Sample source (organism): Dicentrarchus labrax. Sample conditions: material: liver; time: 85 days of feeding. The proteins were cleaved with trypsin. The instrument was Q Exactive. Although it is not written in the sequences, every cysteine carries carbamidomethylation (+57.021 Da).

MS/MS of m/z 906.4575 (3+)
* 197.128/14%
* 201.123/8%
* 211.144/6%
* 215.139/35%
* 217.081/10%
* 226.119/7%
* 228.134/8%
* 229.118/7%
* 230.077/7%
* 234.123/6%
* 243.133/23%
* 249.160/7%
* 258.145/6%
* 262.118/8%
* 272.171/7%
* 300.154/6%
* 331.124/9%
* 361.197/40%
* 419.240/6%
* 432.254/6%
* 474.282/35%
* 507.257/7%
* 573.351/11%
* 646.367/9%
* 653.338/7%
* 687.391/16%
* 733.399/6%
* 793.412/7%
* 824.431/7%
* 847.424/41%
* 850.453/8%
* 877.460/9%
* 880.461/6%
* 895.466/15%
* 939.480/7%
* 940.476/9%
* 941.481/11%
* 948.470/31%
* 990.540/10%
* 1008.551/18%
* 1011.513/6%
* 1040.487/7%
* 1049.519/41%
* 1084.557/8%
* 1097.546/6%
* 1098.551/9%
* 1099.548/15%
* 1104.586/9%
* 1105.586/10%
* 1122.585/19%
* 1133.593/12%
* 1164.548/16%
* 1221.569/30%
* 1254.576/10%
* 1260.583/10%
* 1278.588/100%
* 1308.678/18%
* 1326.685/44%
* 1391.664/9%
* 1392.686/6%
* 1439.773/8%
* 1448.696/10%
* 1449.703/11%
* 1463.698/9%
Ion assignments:
361.197	y2
474.282	y3
573.351	y4
687.391	y5
847.424	y6
948.470	y7
1049.519	y8
1164.548	y9
1221.569	y10
1278.588	y11
1391.664	y12
1448.696	y13
243.133	b2
824.431	b7
895.466	b8
1008.551	b9
1122.585	b10
1326.685	b12
1439.773	b13
1260.583	y11-H2O
877.460	b8-H2O
990.540	b9-H2O
1104.586	b10-H2O
1308.678	b12-H2O
215.139	a2
211.144	int PL
217.081	int DT
228.134	int LN
230.077	int GGD
234.123	int NF-CO
262.118	int NF
331.124	int GGDT
419.240	int PLHA
646.367	int PLHALN
1105.586	b10-H2O iso1
1449.703	y13 iso1
Rank 1: ELFSPLHALNFGIGGDTTCNVLWR (confidence 99%)
Elemental formula: C123H185N33O35S; Calculated monoisotopic mass: 2716.3432 Da; Explained intensity: 76%; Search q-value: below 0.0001; Protein match: Platelet-activating factor acetylhydrolase IB subunit alpha2 (pafah1b2, A0A8C4IKW2); Protein positions: 61-84; Observed mass: 2716.351 Da